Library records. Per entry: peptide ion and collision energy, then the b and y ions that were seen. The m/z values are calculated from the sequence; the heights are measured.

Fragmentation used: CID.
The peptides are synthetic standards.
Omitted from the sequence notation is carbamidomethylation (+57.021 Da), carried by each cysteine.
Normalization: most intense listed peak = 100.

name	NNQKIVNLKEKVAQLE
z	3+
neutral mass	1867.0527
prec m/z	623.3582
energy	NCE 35
m/z 1171.668; ab 2; ann y10
m/z 1057.625; ab 3; ann y9
m/z 1052.621; ab 2; ann b9
m/z 944.541; ab 12; ann y8
m/z 924.526; ab 15; ann b8
m/z 877.512; ab 5; ann y15^2+
m/z 861.007; ab 100; ann b15^2+
m/z 820.491; ab 25; ann y14^2+
m/z 816.446; ab 39; ann y7
m/z 811.442; ab 31; ann b7
m/z 804.465; ab 79; ann b14^2+
m/z 756.461; ab 44; ann y13^2+
m/z 740.436; ab 15; ann b13^2+
m/z 704.917; ab 8; ann b12^2+
m/z 697.399; ab 22; ann b6
m/z 692.414; ab 32; ann y12^2+
m/z 687.404; ab 10; ann y6
m/z 655.383; ab 9; ann b11^2+
m/z 635.872; ab 10; ann y11^2+
m/z 598.331; ab 19; ann b5
m/z 591.336; ab 11; ann b10^2+
m/z 586.338; ab 21; ann y10^2+
m/z 559.309; ab 32; ann y5
m/z 529.316; ab 11; ann y9^2+
m/z 526.814; ab 9; ann b9^2+
m/z 485.247; ab 5; ann b4
m/z 472.774; ab 9; ann y8^2+
m/z 462.767; ab 5; ann b8^2+
m/z 460.240; ab 6; ann y4
m/z 408.727; ab 1; ann y7^2+
m/z 406.225; ab 6; ann b7^2+
m/z 389.203; ab 5; ann y3
m/z 357.152; ab 8; ann b3
m/z 349.203; ab 2; ann b6^2+
m/z 344.205; ab 2; ann y6^2+
m/z 261.145; ab 21; ann y2
m/z 243.127; ab 2; ann b4^2+
m/z 229.093; ab 5; ann b2

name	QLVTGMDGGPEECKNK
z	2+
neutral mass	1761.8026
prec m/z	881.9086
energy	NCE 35
m/z 1521.667; ab 4; ann y14
m/z 1422.599; ab 24; ann y13
m/z 1321.551; ab 20; ann y12
m/z 1264.530; ab 8; ann y11
m/z 1214.536; ab 4; ann b12
m/z 1133.489; ab 24; ann y10
m/z 1085.493; ab 4; ann b11
m/z 1018.462; ab 100; ann y9
m/z 961.441; ab 8; ann y8
m/z 904.419; ab 12; ann y7
m/z 859.398; ab 8; ann b9
m/z 817.879; ab 16; ann y15^2+
m/z 808.856; ab 8; ann b15^2+
m/z 761.337; ab 24; ann y14^2+
m/z 745.355; ab 28; ann b7
m/z 711.803; ab 28; ann y13^2+
m/z 678.324; ab 16; ann y5
m/z 661.279; ab 12; ann y12^2+
m/z 549.281; ab 16; ann y4
m/z 509.735; ab 8; ann y9^2+
m/z 341.218; ab 8; ann b3

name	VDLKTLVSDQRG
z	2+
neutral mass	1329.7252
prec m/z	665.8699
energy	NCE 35
m/z 1003.553; ab 4; ann y9
m/z 971.541; ab 26; ann b9
m/z 875.458; ab 68; ann y8
m/z 856.514; ab 4; ann b8
m/z 774.410; ab 29; ann y7
m/z 769.482; ab 15; ann b7
m/z 670.413; ab 2; ann b6
m/z 628.354; ab 7; ann b11^2+
m/z 616.336; ab 3; ann y11^2+
m/z 562.258; ab 29; ann y5
m/z 558.822; ab 100; ann y10^2+
m/z 557.329; ab 10; ann b5
m/z 550.303; ab 8; ann b10^2+
m/z 502.280; ab 13; ann y9^2+
m/z 475.226; ab 6; ann y4
m/z 456.282; ab 6; ann b4
m/z 438.233; ab 5; ann y8^2+
m/z 360.199; ab 58; ann y3
m/z 328.187; ab 2; ann b3

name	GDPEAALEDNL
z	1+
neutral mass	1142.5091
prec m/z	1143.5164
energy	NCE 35
m/z 1012.422; ab 81; ann b10
m/z 971.468; ab 85; ann y9
m/z 898.379; ab 48; ann b9
m/z 783.352; ab 100; ann b8
m/z 745.373; ab 14; ann y7
m/z 674.336; ab 11; ann y6
m/z 654.309; ab 70; ann b7
m/z 603.298; ab 15; ann y5
m/z 541.225; ab 17; ann b6
m/z 470.188; ab 3; ann b5

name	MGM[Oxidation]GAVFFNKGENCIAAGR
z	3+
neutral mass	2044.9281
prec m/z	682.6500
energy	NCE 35
m/z 1189.574; ab 2; ann y11
m/z 1156.528; ab 2; ann b11
m/z 1099.506; ab 2; ann b10
m/z 971.411; ab 3; ann b9
m/z 957.951; ab 24; ann y18^2+
m/z 947.436; ab 5; ann y9
m/z 936.416; ab 3; ann b18^2+
m/z 929.440; ab 10; ann y17^2+
m/z 907.905; ab 3; ann b17^2+
m/z 890.415; ab 6; ann y8
m/z 872.386; ab 3; ann b16^2+
m/z 857.368; ab 20; ann b8
m/z 855.923; ab 63; ann y16^2+
m/z 836.868; ab 4; ann b15^2+
m/z 827.412; ab 18; ann y15^2+
m/z 791.893; ab 83; ann y14^2+
m/z 780.326; ab 3; ann b14^2+
m/z 761.372; ab 17; ann y7
m/z 742.359; ab 100; ann y13^2+
m/z 710.300; ab 8; ann b7
m/z 700.310; ab 4; ann b13^2+
m/z 668.825; ab 22; ann y12^2+
m/z 647.329; ab 12; ann y6
m/z 643.289; ab 5; ann b12^2+
m/z 595.291; ab 19; ann y11^2+
m/z 578.768; ab 4; ann b11^2+
m/z 563.232; ab 13; ann b6
m/z 550.257; ab 2; ann b10^2+
m/z 538.269; ab 5; ann y10^2+
m/z 487.299; ab 11; ann y5
m/z 474.222; ab 2; ann y9^2+
m/z 464.163; ab 13; ann b5
m/z 393.126; ab 2; ann b4
m/z 381.190; ab 2; ann y7^2+
m/z 374.215; ab 12; ann y4
m/z 336.105; ab 4; ann b3
m/z 303.178; ab 3; ann y3
m/z 244.153; ab 2; ann y5^2+
m/z 232.140; ab 2; ann y2

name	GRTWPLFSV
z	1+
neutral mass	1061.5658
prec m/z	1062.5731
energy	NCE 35
m/z 1005.552; ab 5; ann y8
m/z 945.494; ab 74; ann b8
m/z 858.462; ab 47; ann b7
m/z 849.451; ab 11; ann y7
m/z 748.403; ab 37; ann y6
m/z 711.394; ab 16; ann b6
m/z 562.324; ab 100; ann y5
m/z 501.257; ab 32; ann b4
m/z 352.187; ab 11; ann y3
m/z 315.178; ab 11; ann b3

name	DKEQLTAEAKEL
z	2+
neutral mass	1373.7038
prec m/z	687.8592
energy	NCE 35
m/z 1131.589; ab 86; ann y10
m/z 1114.574; ab 33; ann b10
m/z 1002.547; ab 14; ann y9
m/z 986.479; ab 38; ann b9
m/z 915.442; ab 29; ann b8
m/z 874.488; ab 19; ann y8
m/z 786.399; ab 14; ann b7
m/z 761.404; ab 33; ann y7
m/z 715.362; ab 10; ann b6
m/z 660.356; ab 29; ann y6
m/z 630.346; ab 67; ann y11^2+
m/z 622.312; ab 100; ann b11^2+
m/z 614.314; ab 24; ann b5
m/z 589.319; ab 14; ann y5
m/z 566.298; ab 10; ann y10^2+
m/z 557.791; ab 10; ann b10^2+
m/z 501.777; ab 10; ann y9^2+
m/z 501.230; ab 19; ann b4
m/z 460.277; ab 24; ann y4
m/z 458.225; ab 10; ann b8^2+
m/z 389.239; ab 14; ann y3
m/z 373.172; ab 14; ann b3
m/z 244.129; ab 5; ann b2

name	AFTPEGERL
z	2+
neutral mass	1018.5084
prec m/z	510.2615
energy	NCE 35
m/z 801.410; ab 29; ann y7
m/z 700.362; ab 100; ann y6
m/z 603.310; ab 11; ann y5
m/z 474.267; ab 9; ann y4
m/z 444.714; ab 9; ann b8^2+
m/z 401.209; ab 62; ann y7^2+
m/z 350.685; ab 38; ann y6^2+
m/z 320.160; ab 56; ann b3
m/z 288.203; ab 4; ann y2
m/z 219.113; ab 18; ann b2

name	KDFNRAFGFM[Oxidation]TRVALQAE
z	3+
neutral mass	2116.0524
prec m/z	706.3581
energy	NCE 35
m/z 1083.537; ab 1; ann b9
m/z 1034.530; ab 2; ann y9
m/z 994.986; ab 30; ann y17^2+
m/z 985.507; ab 56; ann b17^2+
m/z 949.988; ab 100; ann b16^2+
m/z 937.473; ab 13; ann y16^2+
m/z 936.469; ab 3; ann b8
m/z 887.495; ab 20; ann y8
m/z 885.959; ab 42; ann b15^2+
m/z 879.447; ab 1; ann b7
m/z 863.938; ab 4; ann y15^2+
m/z 829.417; ab 18; ann b14^2+
m/z 806.917; ab 2; ann y14^2+
m/z 793.898; ab 4; ann b13^2+
m/z 786.447; ab 2; ann y7
m/z 744.364; ab 3; ann b12^2+
m/z 693.348; ab 2; ann y12^2+
m/z 666.314; ab 4; ann b11^2+
m/z 661.342; ab 3; ann b5
m/z 630.346; ab 4; ann y6
m/z 619.814; ab 6; ann y11^2+
m/z 615.790; ab 4; ann b10^2+
m/z 591.303; ab 9; ann y10^2+
m/z 542.272; ab 4; ann b9^2+
m/z 531.277; ab 2; ann y5
m/z 505.241; ab 1; ann b4
m/z 460.240; ab 2; ann y4
m/z 444.251; ab 1; ann y8^2+
m/z 440.227; ab 2; ann b7^2+
m/z 347.156; ab 2; ann y3
m/z 244.129; ab 1; ann b2
m/z 219.098; ab 5; ann y2

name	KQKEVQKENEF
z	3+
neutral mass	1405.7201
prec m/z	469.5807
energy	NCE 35
m/z 794.368; ab 2; ann y6
m/z 666.309; ab 8; ann y5
m/z 639.820; ab 30; ann y10^2+
m/z 621.328; ab 100; ann b10^2+
m/z 613.367; ab 70; ann b5
m/z 575.791; ab 4; ann y9^2+
m/z 556.807; ab 18; ann b9^2+
m/z 447.222; ab 4; ann y7^2+
m/z 435.264; ab 2; ann b7^2+
m/z 409.172; ab 36; ann y3
m/z 397.688; ab 16; ann y6^2+
m/z 385.256; ab 2; ann b3
m/z 307.187; ab 2; ann b5^2+
m/z 166.086; ab 30; ann y1